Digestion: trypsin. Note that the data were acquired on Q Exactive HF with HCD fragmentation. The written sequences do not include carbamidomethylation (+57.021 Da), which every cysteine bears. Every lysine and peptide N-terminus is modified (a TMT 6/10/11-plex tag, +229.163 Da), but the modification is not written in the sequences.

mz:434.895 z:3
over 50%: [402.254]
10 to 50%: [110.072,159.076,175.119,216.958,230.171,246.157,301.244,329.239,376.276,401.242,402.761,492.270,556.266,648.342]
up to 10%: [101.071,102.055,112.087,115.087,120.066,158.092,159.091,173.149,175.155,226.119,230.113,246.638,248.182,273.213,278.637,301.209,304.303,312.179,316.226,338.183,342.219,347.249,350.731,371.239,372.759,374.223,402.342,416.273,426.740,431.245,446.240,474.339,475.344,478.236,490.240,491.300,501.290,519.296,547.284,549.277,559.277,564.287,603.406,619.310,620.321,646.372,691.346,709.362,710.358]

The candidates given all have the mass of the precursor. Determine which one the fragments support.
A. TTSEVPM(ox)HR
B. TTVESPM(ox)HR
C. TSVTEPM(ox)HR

A, that is, TTSEVPM(ox)HR. Matched b and y ions: 7 for A, 5 for B and 5 for C.

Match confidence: firm
Marked peaks:
imm E	102.055
imm H	110.072
imm R-NH3	112.087
y1-NH3+	158.092
y1+	175.119
y3++	230.113
intact tag	230.171
y4-CH4SO++	246.638
y4++	278.637
y2+	312.179
a3+	491.300
y4-CH4SO+	492.270
b3-H2O+	501.290
b3+	519.296
y4+	556.266
b4+	648.342